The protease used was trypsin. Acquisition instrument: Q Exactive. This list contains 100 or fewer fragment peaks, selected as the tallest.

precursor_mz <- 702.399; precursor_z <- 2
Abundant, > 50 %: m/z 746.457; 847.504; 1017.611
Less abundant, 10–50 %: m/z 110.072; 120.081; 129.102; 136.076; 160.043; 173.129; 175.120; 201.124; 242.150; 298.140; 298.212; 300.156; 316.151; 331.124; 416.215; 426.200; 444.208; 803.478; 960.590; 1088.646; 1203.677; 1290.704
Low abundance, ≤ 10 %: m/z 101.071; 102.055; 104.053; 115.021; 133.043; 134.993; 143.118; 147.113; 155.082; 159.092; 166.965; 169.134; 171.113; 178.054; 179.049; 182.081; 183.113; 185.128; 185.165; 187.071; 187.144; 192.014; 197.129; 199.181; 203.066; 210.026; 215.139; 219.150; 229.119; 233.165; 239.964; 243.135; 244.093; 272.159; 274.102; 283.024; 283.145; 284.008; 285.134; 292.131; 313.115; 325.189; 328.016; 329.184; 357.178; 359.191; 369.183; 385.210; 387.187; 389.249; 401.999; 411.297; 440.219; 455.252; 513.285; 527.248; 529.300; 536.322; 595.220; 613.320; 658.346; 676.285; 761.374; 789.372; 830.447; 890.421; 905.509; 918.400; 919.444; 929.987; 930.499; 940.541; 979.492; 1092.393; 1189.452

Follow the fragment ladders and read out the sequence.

With m/z 702.399 and charge 2+, the precursor has a neutral mass of 1402.783 Da.

y ions in order from the C-terminus, measured from water plus a proton (19.018):
y1 175.120: +156.102 = R
y3 389.249: +214.129 = tentatively L/I + T, order unknown
y4 536.322: +147.073 = F
y6 746.457: +210.135 = tentatively L/I + P, order unknown
y7 847.504: +101.047 = T
y8 960.590: +113.086 = L/I
y9 1017.611: +57.021 = G
y10 1088.646: +71.035 = A
y11 1203.677: +115.031 = D
y12 1290.704: +87.027 = S
Subtract the last y ion from the whole peptide (MH+): 113.09 = L/I

b ions in order from the N-terminus, measured from a proton (1.007):
b2 201.124: +200.117 = tentatively L/I + S, or T + V, order unknown
b3 316.151: +115.027 = D
b4 387.187: +71.036 = A
b5 444.208: +57.021 = G
b7 658.346: +214.138 = tentatively L/I + T, order unknown

These steps get as far as LSDAGLT<210.135>F<214.129>R, leaving the gaps open. Mass does not tell L from I, so L stands for either.

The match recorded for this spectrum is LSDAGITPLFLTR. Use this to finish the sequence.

Gap 210.135 -> PL (210.137)
Gap 214.129 -> LT (214.132)
The whole peptide comes to 1402.782 Da, against 1402.783 measured.

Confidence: near certain, 99%
Assignments: 847.504: y7, 746.457: y6, 1017.611: y9, 120.081: immonium F, 316.151: b3, 173.129: a2, 298.140: b3-H2O, 201.124: b2, 960.590: y8, 1088.646: y10, 1203.677: y11, 175.120: y1, 444.208: b5, 331.124: int. SDAG, 416.215: a5, 242.150: int. AGI, 1290.704: y12, 426.200: b5-H2O, 244.093: int. DAG, 274.102: int. SDA, 215.139: int. IT, 357.178: int. DAGI, 389.249: y3, 272.159: int. GIT, 187.071: int. DA, 197.129: int. IT-H2O, 183.113: b2-H2O, 203.066: int. SD, 171.113: int. GI, 387.187: b4, 143.118: int. GI-CO, 187.144: int. IT-CO, 536.322: y4, 359.191: a4, 658.346: b7